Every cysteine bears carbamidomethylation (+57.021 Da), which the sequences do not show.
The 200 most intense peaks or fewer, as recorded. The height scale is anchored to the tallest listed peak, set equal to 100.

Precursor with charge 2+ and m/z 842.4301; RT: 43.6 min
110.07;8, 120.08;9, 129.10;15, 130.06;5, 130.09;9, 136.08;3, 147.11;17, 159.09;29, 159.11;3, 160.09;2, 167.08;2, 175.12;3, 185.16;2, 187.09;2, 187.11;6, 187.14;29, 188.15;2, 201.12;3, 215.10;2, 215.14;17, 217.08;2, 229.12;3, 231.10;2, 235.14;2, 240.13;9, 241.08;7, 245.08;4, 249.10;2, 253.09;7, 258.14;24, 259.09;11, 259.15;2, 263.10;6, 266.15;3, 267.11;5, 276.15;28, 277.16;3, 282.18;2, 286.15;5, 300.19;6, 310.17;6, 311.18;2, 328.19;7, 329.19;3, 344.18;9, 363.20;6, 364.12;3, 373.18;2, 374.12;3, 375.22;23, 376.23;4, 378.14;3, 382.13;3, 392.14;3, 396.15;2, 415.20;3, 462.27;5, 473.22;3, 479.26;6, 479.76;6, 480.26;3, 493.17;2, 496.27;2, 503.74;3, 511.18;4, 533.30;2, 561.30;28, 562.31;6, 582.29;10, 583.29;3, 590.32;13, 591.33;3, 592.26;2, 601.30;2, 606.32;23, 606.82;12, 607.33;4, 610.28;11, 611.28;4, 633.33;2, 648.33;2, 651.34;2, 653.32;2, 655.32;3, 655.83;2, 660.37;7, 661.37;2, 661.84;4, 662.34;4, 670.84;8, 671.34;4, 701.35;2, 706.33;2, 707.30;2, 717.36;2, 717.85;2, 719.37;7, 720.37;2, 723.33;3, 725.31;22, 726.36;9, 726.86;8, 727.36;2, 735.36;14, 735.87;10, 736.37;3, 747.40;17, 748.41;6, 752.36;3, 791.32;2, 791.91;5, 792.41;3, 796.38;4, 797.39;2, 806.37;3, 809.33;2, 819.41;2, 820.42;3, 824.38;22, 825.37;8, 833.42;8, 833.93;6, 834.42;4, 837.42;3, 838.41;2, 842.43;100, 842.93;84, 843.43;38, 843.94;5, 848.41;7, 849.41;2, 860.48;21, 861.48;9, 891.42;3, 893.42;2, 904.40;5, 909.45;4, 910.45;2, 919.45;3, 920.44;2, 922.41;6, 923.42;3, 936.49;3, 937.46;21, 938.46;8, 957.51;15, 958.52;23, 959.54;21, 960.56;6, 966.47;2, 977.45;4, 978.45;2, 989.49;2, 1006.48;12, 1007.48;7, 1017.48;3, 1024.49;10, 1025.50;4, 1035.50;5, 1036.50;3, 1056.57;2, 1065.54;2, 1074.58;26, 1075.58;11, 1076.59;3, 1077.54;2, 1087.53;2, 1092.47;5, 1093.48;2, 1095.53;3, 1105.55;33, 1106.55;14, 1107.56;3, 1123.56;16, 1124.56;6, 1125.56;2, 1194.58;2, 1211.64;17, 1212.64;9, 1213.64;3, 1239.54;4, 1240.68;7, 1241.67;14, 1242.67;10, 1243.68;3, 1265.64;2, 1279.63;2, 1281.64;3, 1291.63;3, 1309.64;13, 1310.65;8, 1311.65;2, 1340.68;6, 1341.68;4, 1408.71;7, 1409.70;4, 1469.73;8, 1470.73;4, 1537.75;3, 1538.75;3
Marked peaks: 147.11 = y1 +K, 276.15 = y2 +E, 375.22 = y3 +V, 561.30 = y4 +W, 660.37 = y5 +V, 747.40 = y6 +S, 860.48 = y7 +L, 959.54 = y8 +V, 1074.58 = y9 +D, 1211.64 = y10 +H, 606.32 = y10 2+, 1340.68 = y11 +E, 670.84 = y11 2+, 1469.73 = y12 +E, 735.36 = y12 2+, 791.91 = y13 2+ +L, 215.14 = b2 +TL, 344.18 = b3 +E, 473.22 = b4 +E, 610.28 = b5 +H, 725.31 = b6 +D, 824.38 = b7 +V, 937.46 = b8 +L, 1024.49 = b9 +S, 1123.56 = b10 +V, 1309.64 = b11 +W, 655.32 = b11 2+, 1408.71 = b12 +V, 1537.75 = b13 +E, 129.10 = y1-H2O, 130.09 = y1-NH3, 258.14 = y2-H2O, 1056.57 = y9-H2O, 661.84 = y11-H2O 2+, 726.36 = y12-H2O 2+, 707.30 = b6-H2O, 806.37 = b7-H2O, 919.45 = b8-H2O, 1006.48 = b9-H2O, 503.74 = b9-H2O 2+, 1105.55 = b10-H2O, 1291.63 = b11-H2O, 187.14 = a2, 582.29 = a5, 796.38 = a7, 1281.64 = a11, 833.42 = parent-H2O 2+, 842.43 = parent 2+, 159.11 = int. SV-CO, 187.11 = int. SV, 201.12 = int. LS, 215.10 = int. DV, 229.12 = int. VE, 231.10 = int. EE-CO, 241.08 = int. EE-H2O, 249.10 = int. EH-H2O, 253.09 = int. HD, 259.09 = int. EE, 267.11 = int. EH, 282.18 = int. VLS-H2O, 286.15 = int. VW, 300.19 = int. VLS, 328.19 = int. DVL, 364.12 = int. EHD-H2O, 373.18 = int. SVW, 378.14 = int. EEH-H2O, 382.13 = int. EHD, 396.15 = int. EEH, 415.20 = int. WVE, 511.18 = int. EEHD, 110.07 = Imm-H, 159.09 = Imm-W, 160.09 = Imm-W isotope, 188.15 = a2 isotope, 259.15 = y2-H2O isotope, 277.16 = y2 isotope, 329.19 = int. DVL isotope, 376.23 = y3 isotope, 562.31 = y4 isotope, 583.29 = a5 isotope, 606.82 = y10 2+ isotope, 607.33 = y10 2+ 2nd isotope, 655.83 = b11 2+ isotope, 661.37 = y5 isotope, 662.34 = y11-H2O 2+ isotope, 671.34 = y11 2+ isotope, 726.86 = y12-H2O 2+ isotope, 727.36 = y12-H2O 2+ 2nd isotope, 735.87 = y12 2+ isotope, 736.37 = y12 2+ 2nd isotope, 748.41 = y6 isotope, 792.41 = y13 2+ isotope, 797.39 = a7 isotope, 825.37 = b7 isotope, 833.93 = parent-H2O 2+ isotope, 834.42 = parent-H2O 2+ 2nd isotope, 842.93 = parent 2+ isotope, 843.43 = parent 2+ 2nd isotope, 843.94 = parent 2+ 3rd isotope, 861.48 = y7 isotope, 938.46 = b8 isotope, 1007.48 = b9-H2O isotope, 1025.50 = b9 isotope, 1075.58 = y9 isotope, 1076.59 = y9 2nd isotope, 1106.55 = b10-H2O isotope, 1124.56 = b10 isotope, 1125.56 = b10 2nd isotope, 1212.64 = y10 isotope, 1213.64 = y10 2nd isotope, 1310.65 = b11 isotope, 1311.65 = b11 2nd isotope, 1341.68 = y11 isotope, 1409.70 = b12 isotope, 1470.73 = y12 isotope, 1538.75 = b13 isotope
Proposed peptide: TLEEHDVLSVWVEK - near certain
Mods: none
Calculated mass: 1682.8516 Da
Intensity explained: 78%
Cleavages seen: 13 of 13
Source protein: Acetyl-coenzyme A thioesterase (ACOT12, Q8WYK0)
Protein's organism: Homo sapiens
Observed mass: 1682.846 Da
Residues whose order the peaks leave open: none

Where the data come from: Source organism: Homo sapiens. The peptide ions were fragmented by HCD.